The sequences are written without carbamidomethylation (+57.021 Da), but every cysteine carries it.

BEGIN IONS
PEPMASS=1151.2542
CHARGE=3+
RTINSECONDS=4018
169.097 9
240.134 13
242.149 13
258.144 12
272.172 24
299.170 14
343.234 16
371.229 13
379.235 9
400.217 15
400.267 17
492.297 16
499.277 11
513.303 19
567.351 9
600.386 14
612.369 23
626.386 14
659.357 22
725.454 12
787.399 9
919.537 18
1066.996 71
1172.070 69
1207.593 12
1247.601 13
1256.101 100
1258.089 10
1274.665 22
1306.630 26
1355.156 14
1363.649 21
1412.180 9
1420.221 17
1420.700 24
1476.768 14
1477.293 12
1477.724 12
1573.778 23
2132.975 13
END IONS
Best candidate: VTGIQLLNTPAPLPTSCNPSDMSHGYVTVKPR isolated at M+1 (prob. 80%); or VTGIQLLN[Deamidated]TPAPLPTSCNPSDMSHGYVTVKPR (prob. 10%)
A deamidated peptide is hard to tell from a heavier isotope of the unmodified one.
From protein: Bifunctional epoxide hydrolase 2 (EPHX2, P34913)
Residues: 216-247
Species: Homo sapiens
Peak identities for the first candidate: 272.17 is y2 +PR, 400.27 is y3 +K, 600.39 is y5 +TV, 919.54 is y8 +GYV, 1274.67 is y11 +MSH, 1573.78 is y14 +PSD, 787.40 is y14^2, 2132.98 is y19, 1067.00 is y19^2, 1172.07 is y21^2 +PL, 1207.59 is y22^2 +A, 1256.10 is y23^2 +P, 1306.63 is y24^2 +T, 1363.65 is y25^2 +N, 1420.22 is y26^2 +L, 1476.77 is y27^2 +L, 258.14 is b3 +VTG, 371.23 is b4 +I, 612.37 is b6 +QL, 725.45 is b7 +L, 1247.60 is y23-NH3^2, 1355.16 is y25-NH3^2, 240.13 is b3-H2O, 1258.09 is b24-NH3^2, 343.23 is a4, 169.10 is int(PA), 242.15 is int(IQ), 299.17 is int(GIQ), 379.24 is int(PAPL), 400.22 is int(TGIQ)

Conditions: Material from Homo sapiens was analysed. Experimental condition: material: liver tissue; method: LC-MS/MS, Q Exactive HF. The peptides come from proteins digested with trypsin. The fragmentation method was HCD.